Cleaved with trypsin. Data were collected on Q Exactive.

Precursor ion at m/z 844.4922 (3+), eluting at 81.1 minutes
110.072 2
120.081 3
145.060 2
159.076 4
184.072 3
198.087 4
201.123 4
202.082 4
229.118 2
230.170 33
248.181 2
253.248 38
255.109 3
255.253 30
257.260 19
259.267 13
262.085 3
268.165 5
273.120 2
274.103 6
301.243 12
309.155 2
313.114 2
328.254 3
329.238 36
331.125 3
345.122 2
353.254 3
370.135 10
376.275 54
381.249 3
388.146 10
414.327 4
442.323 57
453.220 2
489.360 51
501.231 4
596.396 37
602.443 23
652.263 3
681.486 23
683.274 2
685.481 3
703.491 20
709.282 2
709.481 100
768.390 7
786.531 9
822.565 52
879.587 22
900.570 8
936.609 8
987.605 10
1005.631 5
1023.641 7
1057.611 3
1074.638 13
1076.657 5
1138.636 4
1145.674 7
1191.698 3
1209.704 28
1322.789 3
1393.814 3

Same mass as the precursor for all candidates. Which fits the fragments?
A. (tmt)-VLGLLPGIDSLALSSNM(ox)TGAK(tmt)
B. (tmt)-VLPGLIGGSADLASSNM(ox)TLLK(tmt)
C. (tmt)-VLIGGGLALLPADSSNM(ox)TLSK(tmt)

B fits best. b and y ions that find a matching peak: 5 for A, 16 for B and 3 for C.

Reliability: 0.85
Could also be: (tmt)-VLPGLLGGSADLASSNM(ox)TLLK(tmt) (confidence 0.15)
Assignments, taking the likeliest candidate:
* 709.481 = b5
* 442.323 = b2
* 376.275 = y1
* 822.565 = b6
* 489.360 = y2
* 596.396 = b4
* 329.238 = b1
* 230.170 = cleaved tag
* 1209.704 = b11
* 602.443 = y3
* 681.486 = a5
* 879.587 = b7
* 703.491 = y4
* 1074.638 = y8-CH4SO
* 301.243 = a1
* 987.605 = y7-CH4SO
* 786.531 = y5-CH4SO
* 936.609 = b8
* 900.570 = y6-CH4SO
* 1145.674 = y9-CH4SO
* 1023.641 = b9
* 274.103 = int(SAD)
* 268.165 = int(LPG)
* 1005.631 = b9-H2O
* 1076.657 = b10-H2O
* 202.082 = int(SN)
* 414.327 = a2
* 1138.636 = y8
* 201.123 = int(DL-CO)
* 159.076 = int(SA)
* 381.249 = int(LPGL)
* 1191.698 = b11-H2O
* 184.072 = int(SN-H2O)
* 331.125 = int(GSAD)
* 685.481 = y4-H2O
* 262.085 = int(NM(ox))
* 1393.814 = b13
* 1322.789 = b12
* 229.118 = int(DL)
* 145.060 = int(GS)
* 273.120 = int(GGSA)